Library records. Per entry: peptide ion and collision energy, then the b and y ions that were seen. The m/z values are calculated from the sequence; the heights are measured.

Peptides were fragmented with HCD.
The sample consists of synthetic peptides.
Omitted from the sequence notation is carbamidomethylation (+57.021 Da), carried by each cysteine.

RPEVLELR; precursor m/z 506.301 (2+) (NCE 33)
175.119 / 64 [y1]; 254.161 / 6 [b2]; 288.203 / 100 [y2]; 383.204 / 14 [b3]; 428.250 / 11 [y7++]
482.272 / 10 [b4]; 595.356 / 11 [b5]; 629.398 / 10 [y5]; 724.399 / 99 [b6]; 758.441 / 9 [y6]
837.483 / 22 [b7]; 855.493 / 54 [y7]

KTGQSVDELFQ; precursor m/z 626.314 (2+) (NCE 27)
147.076 / 100 [y1]; 230.150 / 1 [b2]; 294.145 / 73 [y2]; 407.229 / 3 [y3]; 415.230 / 3 [b4]
423.204 / 4 [b8++]; 479.746 / 4 [b9++]; 502.262 / 2 [b5]; 553.280 / 3 [b10++]; 601.330 / 8 [b6]
651.298 / 1 [y5]; 716.357 / 7 [b7]; 845.400 / 20 [b8]; 958.484 / 73 [b9]; 1105.552 / 63 [b10]

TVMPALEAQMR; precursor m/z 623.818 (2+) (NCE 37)
175.119 / 9 [y1]; 201.123 / 51 [b2]; 306.159 / 3 [y2]; 434.218 / 4 [y3]; 458.239 / 14 [y8++]
505.255 / 24 [y4]; 634.298 / 24 [y5]; 747.382 / 35 [y6]; 818.419 / 35 [y7]; 915.472 / 100 [y8]
1046.512 / 21 [y9]

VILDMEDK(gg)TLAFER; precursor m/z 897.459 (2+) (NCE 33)
175.119 / 35 [y1]; 213.160 / 100 [b2]; 304.162 / 16 [y2]; 441.271 / 21 [b4]; 451.230 / 47 [y3]
522.267 / 67 [y4]; 635.351 / 30 [y5]; 677.327 / 16 [y10++]; 734.840 / 20 [y11++]; 736.399 / 69 [y6]
791.383 / 19 [y12++]; 978.537 / 56 [y7]; 1093.564 / 80 [y8]; 1222.606 / 78 [y9]; 1353.647 / 62 [y10]
1468.674 / 77 [y11]; 1581.758 / 61 [y12]

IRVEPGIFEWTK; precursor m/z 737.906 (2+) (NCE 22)
147.113 / 48 [y1]; 248.160 / 81 [y2]; 270.192 / 15 [b2]; 369.261 / 8 [b3]; 434.240 / 75 [y3]
498.303 / 100 [b4]; 521.290 / 18 [b9++]; 563.282 / 15 [y4]; 614.330 / 18 [b10++]; 652.378 / 7 [b6]
664.854 / 46 [b11++]; 710.351 / 49 [y5]; 765.462 / 50 [b7]; 912.530 / 23 [b8]; 977.509 / 60 [y8]
1041.573 / 73 [b9]; 1106.552 / 6 [y9]; 1205.620 / 14 [y10]; 1227.652 / 49 [b10]; 1328.700 / 36 [b11]

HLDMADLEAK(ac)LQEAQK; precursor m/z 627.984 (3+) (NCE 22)
147.113 / 46 [y1]; 275.171 / 17 [y2]; 346.208 / 21 [y3]; 358.701 / 17 [y6++]; 398.687 / 14 [b7++]
443.753 / 26 [y7++]; 463.208 / 39 [b8++]; 475.251 / 47 [y4]; 479.272 / 43 [y8++]; 498.726 / 13 [b9++]
543.793 / 5 [y9++]; 568.255 / 5 [b5]; 583.779 / 92 [b10++]; 600.335 / 6 [y10++]; 603.310 / 82 [y5]
640.321 / 26 [b11++]; 683.282 / 59 [b6]; 716.394 / 100 [y6]; 768.872 / 31 [b13++]; 796.366 / 56 [b7]
804.390 / 7 [b14++]; 868.420 / 6 [b15++]; 886.499 / 49 [y7]; 925.408 / 48 [b8]; 957.536 / 47 [y8]
996.445 / 30 [b9]; 1086.579 / 12 [y9]; 1166.551 / 41 [b10]; 1279.635 / 16 [b11]

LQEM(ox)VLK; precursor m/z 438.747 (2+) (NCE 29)
147.113 / 24 [y1]; 242.150 / 33 [b2]; 260.197 / 17 [y2]; 359.265 / 9 [y3]; 371.193 / 3 [b3]
382.205 / 9 [y6++]; 506.301 / 13 [y4]; 518.228 / 4 [b4]; 635.343 / 100 [y5]; 763.402 / 59 [y6]

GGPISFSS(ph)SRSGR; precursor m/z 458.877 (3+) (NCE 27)
115.050 / 5 [b2]; 175.119 / 5 [y1]; 212.103 / 33 [b3]; 281.656 / 15 [y5++]; 325.187 / 6 [b4]
365.156 / 2 [y6++]; 408.672 / 3 [y7++]; 412.219 / 4 [b5]; 482.206 / 19 [y8++]; 525.722 / 100 [y9++]
559.287 / 2 [b6]; 562.306 / 2 [y5]; 582.264 / 26 [y10++]; 630.790 / 6 [y11++]

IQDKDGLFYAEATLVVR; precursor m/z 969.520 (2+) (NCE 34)
175.119 / 29 [y1]; 242.150 / 22 [b2]; 274.187 / 7 [y2]; 357.177 / 14 [b3]; 373.256 / 10 [y3]
486.340 / 6 [y4]; 587.388 / 7 [y5]; 600.299 / 13 [b5]; 657.320 / 12 [b6]; 658.425 / 21 [y6]
770.404 / 6 [b7]; 787.467 / 16 [y7]; 791.435 / 13 [y14++]; 848.949 / 7 [y15++]; 858.504 / 56 [y8]
1021.568 / 73 [y9]; 1168.636 / 100 [y10]; 1281.720 / 22 [y11]; 1338.742 / 71 [y12]; 1453.769 / 58 [y13]
1581.864 / 10 [y14]; 1696.891 / 20 [y15]

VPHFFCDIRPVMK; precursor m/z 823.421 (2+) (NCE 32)
147.113 / 6 [y1]; 197.128 / 14 [b2]; 278.153 / 10 [y2]; 334.187 / 45 [b3]; 474.274 / 21 [y4]
481.256 / 13 [b4]; 509.762 / 2 [y8++]; 583.296 / 3 [y9++]; 586.787 / 4 [b9++]; 628.324 / 4 [b5]
630.376 / 13 [y5]; 635.313 / 3 [b10++]; 656.831 / 11 [y10++]; 684.848 / 1 [b11++]; 725.360 / 100 [y11++]
743.460 / 100 [y6]; 750.368 / 3 [b12++]; 773.887 / 50 [y12++]; 788.355 / 1 [b6]; 858.487 / 11 [y7]
903.382 / 9 [b7]; 1018.517 / 32 [y8]; 1165.586 / 87 [y9]; 1172.567 / 3 [b9]; 1312.654 / 81 [y10]
1449.713 / 31 [y11]; 1546.766 / 2 [y12]

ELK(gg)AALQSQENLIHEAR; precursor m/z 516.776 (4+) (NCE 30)
175.119 / 8 [y1]; 188.103 / 2 [y3++]; 243.134 / 3 [b2]; 246.156 / 25 [y2]; 256.632 / 10 [y4++]
313.174 / 5 [y5++]; 314.177 / 9 [b5++]; 369.716 / 4 [y6++]; 370.528 / 2 [y9+++]; 370.719 / 2 [b6++]
375.199 / 25 [y3]; 399.539 / 3 [y10+++]; 426.738 / 12 [y7++]; 479.920 / 1 [y12+++]; 485.272 / 5 [b3]
491.259 / 27 [y8++]; 512.258 / 80 [y4]; 555.289 / 14 [y9++]; 556.309 / 3 [b4]; 598.805 / 100 [y10++]
607.990 / 9 [y15+++]; 625.342 / 39 [y5]; 627.346 / 16 [b5]; 662.834 / 18 [y11++]; 663.836 / 4 [b11++]
719.376 / 6 [y12++]; 720.378 / 2 [b12++]; 738.426 / 11 [y6]; 740.430 / 8 [b6]; 754.894 / 4 [y13++]
790.413 / 2 [y14++]; 852.469 / 15 [y7]; 868.489 / 1 [b7]; 981.511 / 15 [y8]; 1109.570 / 2 [y9]
1196.602 / 2 [y10]

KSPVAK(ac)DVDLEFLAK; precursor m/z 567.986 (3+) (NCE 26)
147.113 / 5 [y1]; 216.134 / 6 [b2]; 218.150 / 9 [y2]; 242.150 / 5 [b5++]; 327.203 / 15 [b6++]
331.234 / 6 [y3]; 360.718 / 4 [y6++]; 384.716 / 18 [b7++]; 412.255 / 15 [b4]; 418.232 / 1 [y7++]
434.250 / 2 [b8++]; 467.766 / 3 [y8++]; 478.302 / 15 [y4]; 483.293 / 13 [b5]; 491.764 / 5 [b9++]
607.345 / 32 [y5]; 610.332 / 10 [y10++]; 612.827 / 2 [b11++]; 645.851 / 3 [y11++]; 653.398 / 17 [b6]
720.429 / 32 [y6]; 768.425 / 66 [b7]; 835.456 / 100 [y7]; 867.493 / 7 [b8]; 934.524 / 16 [y8]
982.520 / 18 [b9]; 1049.551 / 34 [y9]; 1095.604 / 2 [b10]; 1224.647 / 1 [b11]

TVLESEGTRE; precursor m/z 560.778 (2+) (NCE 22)
148.060 / 2 [y1]; 201.123 / 64 [b2]; 304.162 / 3 [y2]; 314.207 / 18 [b3]; 405.209 / 2 [y3]
443.250 / 13 [b4]; 460.720 / 36 [y8++]; 462.231 / 14 [y4]; 487.251 / 8 [b9++]; 510.254 / 3 [y9++]
530.282 / 3 [b5]; 591.273 / 9 [y5]; 659.325 / 3 [b6]; 678.305 / 42 [y6]; 807.348 / 39 [y7]
920.432 / 100 [y8]; 973.495 / 3 [b9]